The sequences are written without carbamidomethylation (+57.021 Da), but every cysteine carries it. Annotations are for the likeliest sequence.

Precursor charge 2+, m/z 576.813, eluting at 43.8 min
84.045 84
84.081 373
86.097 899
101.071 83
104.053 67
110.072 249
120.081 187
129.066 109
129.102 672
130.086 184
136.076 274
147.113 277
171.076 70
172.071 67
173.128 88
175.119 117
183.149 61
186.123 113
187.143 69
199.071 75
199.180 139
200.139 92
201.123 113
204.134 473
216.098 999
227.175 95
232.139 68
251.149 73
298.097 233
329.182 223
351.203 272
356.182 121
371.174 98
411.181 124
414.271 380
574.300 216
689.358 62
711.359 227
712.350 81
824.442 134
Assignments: 147.113 = y1 +K, 204.134 = y2 +G, 414.271 = y4 +PI, 574.300 = y5 +C, 711.359 = y6 +H, 356.182 = y6 2+, 824.442 = y7 +I, 216.098 = b2 +TN, 329.182 = b3 +I, 129.102 = y1-H2O, 130.086 = y1-NH3, 186.123 = y2-H2O, 199.071 = b2-NH3, 199.180 = internal-II-CO, 227.175 = internal-II, 251.149 = internal-IH, 298.097 = internal-HC, 371.174 = internal-CPI, 411.181 = internal-IHC, 84.081 = K-NH3 immonium, 86.097 = L/I immonium, 110.072 = H immonium
Hits:
- TNIIHCPIGK (confidence 0.99)
PTMs: only the fixed ones
Elemental formula: C50H85N15O14S
Monoisotopic mass: 1151.6121 Da
Cleavages seen: 7 of 9
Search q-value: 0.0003
Neutral mass: 1151.611 Da

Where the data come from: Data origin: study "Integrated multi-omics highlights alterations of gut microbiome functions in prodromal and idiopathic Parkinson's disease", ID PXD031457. Conditions of this sample: organism: human gut metagenome; material: feces. For digestion, trypsin was used. Acquisition instrument: Q Exactive HF.